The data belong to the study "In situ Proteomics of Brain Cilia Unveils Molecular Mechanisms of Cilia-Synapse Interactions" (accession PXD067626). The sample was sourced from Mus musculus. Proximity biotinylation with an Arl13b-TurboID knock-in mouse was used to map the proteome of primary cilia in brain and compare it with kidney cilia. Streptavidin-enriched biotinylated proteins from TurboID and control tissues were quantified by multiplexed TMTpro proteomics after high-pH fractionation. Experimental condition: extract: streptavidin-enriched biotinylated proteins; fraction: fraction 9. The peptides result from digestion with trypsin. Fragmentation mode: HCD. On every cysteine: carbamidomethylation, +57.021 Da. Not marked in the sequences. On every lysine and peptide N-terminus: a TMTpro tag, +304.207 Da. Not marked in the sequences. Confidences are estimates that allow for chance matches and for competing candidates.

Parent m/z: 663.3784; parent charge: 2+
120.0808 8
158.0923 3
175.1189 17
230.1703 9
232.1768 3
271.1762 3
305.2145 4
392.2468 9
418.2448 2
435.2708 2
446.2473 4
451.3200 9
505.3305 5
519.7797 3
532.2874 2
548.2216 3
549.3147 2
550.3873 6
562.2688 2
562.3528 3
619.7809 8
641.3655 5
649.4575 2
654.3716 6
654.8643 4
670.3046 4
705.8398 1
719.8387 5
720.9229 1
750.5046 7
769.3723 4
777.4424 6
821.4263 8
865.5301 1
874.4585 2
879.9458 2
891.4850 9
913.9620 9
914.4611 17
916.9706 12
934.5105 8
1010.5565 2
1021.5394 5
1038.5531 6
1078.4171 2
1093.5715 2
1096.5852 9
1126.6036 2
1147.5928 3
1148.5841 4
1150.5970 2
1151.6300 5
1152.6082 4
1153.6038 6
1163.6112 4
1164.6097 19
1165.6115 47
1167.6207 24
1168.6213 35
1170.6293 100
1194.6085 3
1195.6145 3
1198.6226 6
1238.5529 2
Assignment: SIGTNNFLR
Confidence: 99%
Modifications: only the fixed ones; Formula: C52[13C]7H97N15[15N]2O17; Mass error: -0.1 ppm; Share of listed intensity explained: 22%; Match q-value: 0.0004; Cleavage: one end was not made by the enzyme
Marked peaks: {"120.0808": "imm F", "158.0923": "y1-NH3", "175.1189": "y1", "271.1762": "y2-NH3", "305.2145": "intact tag", "392.2468": "b1", "418.2448": "y3-NH3", "435.2708": "y3", "505.3305": "b2", "532.2874": "y4-NH3", "549.3147": "y4", "562.3528": "b3", "654.3716": "parent-H2O++", "654.8643": "parent-NH3++", "777.4424": "b5", "821.4263": "y7", "874.4585": "b6-NH3", "891.4850": "b6", "934.5105": "y8", "1010.5565": "a7", "1038.5531": "b7", "1151.6300": "b8"}